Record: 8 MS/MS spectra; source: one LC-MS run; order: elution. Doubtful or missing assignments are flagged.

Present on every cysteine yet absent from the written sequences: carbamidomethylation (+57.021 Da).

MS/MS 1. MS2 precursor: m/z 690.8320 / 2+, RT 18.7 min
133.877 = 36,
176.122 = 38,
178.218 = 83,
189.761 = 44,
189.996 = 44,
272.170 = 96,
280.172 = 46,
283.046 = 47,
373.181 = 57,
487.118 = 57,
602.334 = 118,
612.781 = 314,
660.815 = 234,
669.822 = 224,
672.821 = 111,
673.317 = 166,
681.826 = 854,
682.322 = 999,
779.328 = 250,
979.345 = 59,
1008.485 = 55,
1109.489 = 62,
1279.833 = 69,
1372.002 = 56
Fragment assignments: y2 (272.170), y5 (602.334), y9 (1008.485), y11++ (612.781), b3 (373.181), b7 (779.328), b10 (1109.489), precursor-H2O++ (681.826), precursor-NH3++ (682.322)
Assignment: RSESFGDSSRPR, 0.90
Share of listed intensity explained: 68%
Source protein: RNA helicase (Fjoh_2402, A5FH88)
Order not fixed by the main ion series: S2-E3, S4-D7, S8-R10, P11-R12

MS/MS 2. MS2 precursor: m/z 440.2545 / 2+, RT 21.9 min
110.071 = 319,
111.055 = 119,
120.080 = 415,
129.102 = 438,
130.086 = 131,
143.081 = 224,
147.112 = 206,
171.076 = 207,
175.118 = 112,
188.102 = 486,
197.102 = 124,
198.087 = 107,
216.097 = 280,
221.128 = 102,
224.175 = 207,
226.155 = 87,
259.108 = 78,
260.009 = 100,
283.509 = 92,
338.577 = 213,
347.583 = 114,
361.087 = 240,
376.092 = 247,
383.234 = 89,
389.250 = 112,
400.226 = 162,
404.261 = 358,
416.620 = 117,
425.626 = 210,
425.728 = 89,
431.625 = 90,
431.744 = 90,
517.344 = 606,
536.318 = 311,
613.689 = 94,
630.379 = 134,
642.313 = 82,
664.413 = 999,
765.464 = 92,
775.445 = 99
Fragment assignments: y1 (147.112), y3 (404.261), y4 (517.344), y5 (664.413), y6 (765.464), y6++ (383.234), b2 (216.097), y1-H2O (129.102), y1-NH3 (130.086), b2-H2O (198.087), a2 (188.102), precursor-NH3++ (431.744), Imm-F (120.080)
Assignment: NTFLTRK, 0.99
Share of listed intensity explained: 51%
Source protein: 4Fe-4S ferredoxin, iron-sulfur binding domain protein (Fjoh_4211, A5FC58)
Order not fixed by the main ion series: T5-R6

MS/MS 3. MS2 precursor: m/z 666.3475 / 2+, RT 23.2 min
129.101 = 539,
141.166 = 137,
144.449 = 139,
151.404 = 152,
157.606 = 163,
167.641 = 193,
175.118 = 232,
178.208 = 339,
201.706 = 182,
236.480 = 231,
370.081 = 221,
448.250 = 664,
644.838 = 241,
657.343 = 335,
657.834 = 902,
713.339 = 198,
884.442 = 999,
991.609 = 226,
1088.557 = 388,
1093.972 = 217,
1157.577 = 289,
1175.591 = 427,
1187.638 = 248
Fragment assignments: y1 (175.118), y4 (448.250), y10 (1088.557), y11 (1175.591), b8 (884.442), b11 (1157.577), precursor-H2O++ (657.343), precursor-NH3++ (657.834)
Assignment: RSPLVSEDATTR, 0.90
Share of listed intensity explained: 55%
Source protein: Cyclic nucleotide-binding protein (Fjoh_0475, A5FMQ4)
Order not fixed by the main ion series: P3-D8, A9-T11

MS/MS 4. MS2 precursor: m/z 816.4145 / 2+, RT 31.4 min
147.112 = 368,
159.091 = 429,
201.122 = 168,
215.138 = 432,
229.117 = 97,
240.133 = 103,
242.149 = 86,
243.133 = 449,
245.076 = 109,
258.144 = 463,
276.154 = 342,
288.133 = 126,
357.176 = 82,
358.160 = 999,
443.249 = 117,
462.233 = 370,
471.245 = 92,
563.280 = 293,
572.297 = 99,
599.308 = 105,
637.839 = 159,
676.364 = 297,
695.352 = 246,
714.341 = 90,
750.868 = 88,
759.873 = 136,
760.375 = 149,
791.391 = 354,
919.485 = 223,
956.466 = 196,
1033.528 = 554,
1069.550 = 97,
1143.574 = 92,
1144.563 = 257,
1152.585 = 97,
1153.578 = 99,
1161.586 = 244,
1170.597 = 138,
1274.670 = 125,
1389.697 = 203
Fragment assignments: y1 (147.112), y2 (276.154), y3 (462.233), y4 (563.280), y5 (676.364), y6 (791.391), y7 (919.485), y8 (1033.528), y9 (1161.586), y10 (1274.670), y10++ (637.839), y11 (1389.697), y11++ (695.352), y12++ (759.873), b2 (243.133), b3 (358.160), b4 (471.245), b5 (599.308), b8 (956.466), b9 (1069.550), b10 (1170.597), y2-H2O (258.144), y9-H2O (1143.574), y9-NH3 (1144.563), y9-H2O++ (572.297), y12-H2O++ (750.868), b10-H2O (1152.585), b10-NH3 (1153.578), a2 (215.138), a4 (443.249), internal-DL-CO (201.122), internal-DL (229.117), internal-LQ (242.149), internal-ED (245.076), internal-TW (288.133), internal-DLQ (357.176), Imm-W (159.091), y12++ iso1 (760.375)
Assignment: IEDLQNKDLTWEK, 0.99
Share of listed intensity explained: 98%
Source protein: SusC-like TonB-dependent receptor (Fjoh_2894, A5FFV0)
Order not fixed by the main ion series: none

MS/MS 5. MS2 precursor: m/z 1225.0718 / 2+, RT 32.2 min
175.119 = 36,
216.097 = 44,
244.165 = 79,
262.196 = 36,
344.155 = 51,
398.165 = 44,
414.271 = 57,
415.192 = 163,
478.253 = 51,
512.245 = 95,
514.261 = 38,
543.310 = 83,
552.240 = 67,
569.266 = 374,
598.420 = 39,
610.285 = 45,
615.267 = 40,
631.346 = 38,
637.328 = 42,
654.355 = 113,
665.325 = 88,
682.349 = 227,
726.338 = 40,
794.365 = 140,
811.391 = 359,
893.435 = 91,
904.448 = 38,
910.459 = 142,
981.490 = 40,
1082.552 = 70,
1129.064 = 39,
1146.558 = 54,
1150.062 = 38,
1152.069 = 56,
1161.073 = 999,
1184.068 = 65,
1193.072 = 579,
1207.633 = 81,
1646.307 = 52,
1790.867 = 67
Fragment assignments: y1 (175.119), y3 (478.253), b2 (216.097), b3 (344.155), b4 (415.192), b5 (514.261), y9-CH4SO (1146.558), b4-NH3 (398.165), precursor-CH4SO++ (1193.072)
Assignment: SQQAVPVSVNGGDEIVEM(ox)DRM(ox)R, 0.90
Share of listed intensity explained: 22%
Source protein: Dihydrolipoamide acetyltransferase component of pyruvate dehydrogenase complex (Fjoh_4988, A5F9X8)
Order not fixed by the main ion series: S1-Q2, P6-D19, R20-M21

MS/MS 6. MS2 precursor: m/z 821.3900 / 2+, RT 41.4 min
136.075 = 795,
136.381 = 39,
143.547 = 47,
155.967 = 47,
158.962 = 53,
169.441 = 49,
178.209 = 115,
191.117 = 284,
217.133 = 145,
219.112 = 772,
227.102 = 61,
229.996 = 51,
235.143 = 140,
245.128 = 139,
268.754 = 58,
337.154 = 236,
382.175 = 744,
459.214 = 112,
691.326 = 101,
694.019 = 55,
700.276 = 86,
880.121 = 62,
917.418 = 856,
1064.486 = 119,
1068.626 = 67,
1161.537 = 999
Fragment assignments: y6 (691.326), y8 (917.418), y8++ (459.214), y9 (1064.486), y10 (1161.537), b2 (219.112), b3 (382.175), a2 (191.117), internal-PF-CO (217.133), internal-PE (227.102), internal-PF (245.128), internal-PESQEE (700.276), Imm-Y (136.075)
Assignment: AFYVPFPESQEEAK, 0.90
Share of listed intensity explained: 84%
Source protein: DNA polymerase I (polA, A5FJH6)
Order not fixed by the main ion series: A1-F2, P7-E8, S9-K14

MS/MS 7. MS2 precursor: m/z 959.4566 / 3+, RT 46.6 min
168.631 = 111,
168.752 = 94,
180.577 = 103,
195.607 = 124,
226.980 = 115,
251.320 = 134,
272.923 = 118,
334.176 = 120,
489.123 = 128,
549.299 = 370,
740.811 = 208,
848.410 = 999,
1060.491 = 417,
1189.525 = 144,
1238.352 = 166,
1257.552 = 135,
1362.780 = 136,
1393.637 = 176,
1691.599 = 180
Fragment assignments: y5 (549.299), y8 (848.410), y10 (1060.491), y11 (1189.525), internal-YLG (334.176)
Assignment: STSNYLGYILENKGFEPDPSDSLSSR, 0.60; alternatively something else, 0.40

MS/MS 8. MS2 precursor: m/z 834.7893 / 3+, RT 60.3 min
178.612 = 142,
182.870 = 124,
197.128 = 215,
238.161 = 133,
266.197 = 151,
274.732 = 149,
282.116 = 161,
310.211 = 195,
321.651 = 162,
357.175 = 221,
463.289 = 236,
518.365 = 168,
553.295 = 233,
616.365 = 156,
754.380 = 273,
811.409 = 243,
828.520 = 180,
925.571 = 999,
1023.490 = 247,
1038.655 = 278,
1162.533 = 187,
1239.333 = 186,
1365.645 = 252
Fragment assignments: y5 (616.365), y7 (828.520), y8 (925.571), y8++ (463.289), y9 (1038.655), b6 (754.380), b7 (811.409), b9 (1023.490), b12 (1365.645), internal-PV (197.128), internal-VIP (310.211), internal-LQD (357.175), internal-PVLQD (553.295)
Assignment: LEHFNLGPDLNDVIPVLQDILK, 0.90
Share of listed intensity explained: 70%
Source protein: Candidate beta-glycosidase Glycoside hydrolase family 30 (Fjoh_1566, A5FJM4)
Order not fixed by the main ion series: L1-L6, P8-D9, L10-D12, V16-L17, Q18-K22

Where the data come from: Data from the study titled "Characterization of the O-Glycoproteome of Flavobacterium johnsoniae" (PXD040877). Organism(s): Flavobacterium johnsoniae UW101. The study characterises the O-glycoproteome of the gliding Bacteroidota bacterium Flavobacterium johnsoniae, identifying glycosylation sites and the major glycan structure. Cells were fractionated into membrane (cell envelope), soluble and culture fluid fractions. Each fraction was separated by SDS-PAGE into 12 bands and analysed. Sample details: strain: UW101; extract: SDS-PAGE gel bands, trypsin digest. The peptides result from digestion with trypsin. The measurements were made on Orbitrap Fusion Lumos.